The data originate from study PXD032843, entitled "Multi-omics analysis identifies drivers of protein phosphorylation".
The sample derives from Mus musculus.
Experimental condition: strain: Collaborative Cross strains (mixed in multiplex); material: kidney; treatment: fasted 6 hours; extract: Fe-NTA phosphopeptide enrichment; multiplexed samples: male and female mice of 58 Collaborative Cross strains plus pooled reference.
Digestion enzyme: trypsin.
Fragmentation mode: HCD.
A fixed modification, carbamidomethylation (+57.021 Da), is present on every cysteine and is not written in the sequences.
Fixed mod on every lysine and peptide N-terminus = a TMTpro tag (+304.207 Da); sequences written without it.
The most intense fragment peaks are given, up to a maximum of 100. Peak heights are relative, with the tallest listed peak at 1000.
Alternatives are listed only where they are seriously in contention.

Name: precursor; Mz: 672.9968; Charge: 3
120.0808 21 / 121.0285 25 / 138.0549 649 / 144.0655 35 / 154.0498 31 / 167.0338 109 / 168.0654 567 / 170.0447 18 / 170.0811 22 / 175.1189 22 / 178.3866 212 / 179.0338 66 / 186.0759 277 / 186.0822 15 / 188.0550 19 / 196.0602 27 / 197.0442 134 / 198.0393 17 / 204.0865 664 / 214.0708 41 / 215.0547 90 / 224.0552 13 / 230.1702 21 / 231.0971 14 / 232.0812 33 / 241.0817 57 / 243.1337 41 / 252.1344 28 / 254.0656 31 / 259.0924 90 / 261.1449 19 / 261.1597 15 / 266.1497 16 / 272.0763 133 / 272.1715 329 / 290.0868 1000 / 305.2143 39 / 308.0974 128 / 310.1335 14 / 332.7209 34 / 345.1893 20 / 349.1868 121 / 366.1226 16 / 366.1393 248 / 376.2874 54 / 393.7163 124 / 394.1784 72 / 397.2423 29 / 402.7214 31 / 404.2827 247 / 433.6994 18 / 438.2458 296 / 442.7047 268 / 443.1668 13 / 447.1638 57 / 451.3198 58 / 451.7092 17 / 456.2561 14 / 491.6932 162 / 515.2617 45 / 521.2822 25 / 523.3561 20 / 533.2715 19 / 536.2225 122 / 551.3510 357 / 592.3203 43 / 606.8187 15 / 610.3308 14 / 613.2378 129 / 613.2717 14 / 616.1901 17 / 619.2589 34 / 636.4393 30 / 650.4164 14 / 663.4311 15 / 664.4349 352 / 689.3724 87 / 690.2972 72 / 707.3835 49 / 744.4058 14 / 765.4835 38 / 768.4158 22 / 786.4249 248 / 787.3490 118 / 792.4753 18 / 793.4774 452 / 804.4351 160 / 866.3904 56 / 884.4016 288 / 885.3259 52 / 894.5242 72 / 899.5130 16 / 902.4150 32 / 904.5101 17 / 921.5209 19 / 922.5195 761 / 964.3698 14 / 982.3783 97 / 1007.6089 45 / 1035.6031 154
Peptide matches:
1. VFLEELPPAT[+79.9663]PS[+79.9663]PR: 99%
Calculated mass: 2015.9695 Da
Explained intensity: 42%
Backbone bonds with an ion: 10 of 13
Species: Mus musculus
Measured neutral mass: 2015.969 Da
Ion assignments:
y1	175.1189
y2	272.1715
y4	536.2225
y7	885.3259
y7^2	443.1668
y8	982.3783
y8^2	491.6932
b1	404.2827
b2	551.3510
b3	664.4349
b4	793.4774
b5	922.5195
b6	1035.6031
y4-98	438.2458
y5-98	619.2589
y5-98^2	310.1335
y6-98	690.2972
y7-98	787.3490
y7-98^2	394.1784
y8-98	884.4016
y8-18	964.3698
y8-98^2	442.7047
b5-18	904.5101
a1	376.2874
a2	523.3561
a3	636.4393
a4	765.4835
a5	894.5242
a6	1007.6089
int PPA	266.1497
int PPAT[+79.9663]	447.1638
imm F	120.0808
whole tag	305.2143